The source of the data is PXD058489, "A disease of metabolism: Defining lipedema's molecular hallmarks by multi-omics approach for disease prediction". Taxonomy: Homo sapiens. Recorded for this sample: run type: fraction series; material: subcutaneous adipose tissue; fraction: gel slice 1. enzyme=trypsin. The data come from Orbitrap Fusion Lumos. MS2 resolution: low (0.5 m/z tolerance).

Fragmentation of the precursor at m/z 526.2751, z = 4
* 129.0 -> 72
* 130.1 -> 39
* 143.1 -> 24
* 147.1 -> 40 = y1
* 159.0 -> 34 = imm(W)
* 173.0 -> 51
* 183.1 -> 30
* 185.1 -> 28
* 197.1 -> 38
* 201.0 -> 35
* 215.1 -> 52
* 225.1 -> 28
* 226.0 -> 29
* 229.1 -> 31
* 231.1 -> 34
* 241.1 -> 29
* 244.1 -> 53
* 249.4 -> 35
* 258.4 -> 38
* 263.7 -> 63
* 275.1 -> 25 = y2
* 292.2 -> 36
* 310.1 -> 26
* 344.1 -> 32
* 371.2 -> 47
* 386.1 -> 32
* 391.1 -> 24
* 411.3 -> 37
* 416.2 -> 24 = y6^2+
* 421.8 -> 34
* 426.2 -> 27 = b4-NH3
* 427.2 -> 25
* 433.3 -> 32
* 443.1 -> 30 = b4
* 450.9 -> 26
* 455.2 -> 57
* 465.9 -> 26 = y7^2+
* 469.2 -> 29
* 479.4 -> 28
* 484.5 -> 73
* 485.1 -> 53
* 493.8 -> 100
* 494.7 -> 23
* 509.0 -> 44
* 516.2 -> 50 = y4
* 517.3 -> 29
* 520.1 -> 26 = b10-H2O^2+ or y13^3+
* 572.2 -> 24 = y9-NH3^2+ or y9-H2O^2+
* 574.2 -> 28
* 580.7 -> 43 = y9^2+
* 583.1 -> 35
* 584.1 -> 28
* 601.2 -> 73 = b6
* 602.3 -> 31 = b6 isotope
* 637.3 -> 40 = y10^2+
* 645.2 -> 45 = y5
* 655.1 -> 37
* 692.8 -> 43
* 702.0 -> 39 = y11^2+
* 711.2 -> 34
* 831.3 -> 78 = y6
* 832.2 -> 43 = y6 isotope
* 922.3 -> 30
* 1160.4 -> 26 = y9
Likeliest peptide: KAENTGVELDDVWELQKK
Confidence: 99%
Also possible: none
Mods: none
Molecular formula: C92H148N24O32
Theoretical neutral mass: 2101.0691 Da
Mass error: +1.0 ppm
Bond coverage: 11 of 17
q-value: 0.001
Protein match: Spectrin alpha chain, erythrocytic 1 (SPTA1, P02549)
Observed mass: 2101.071 Da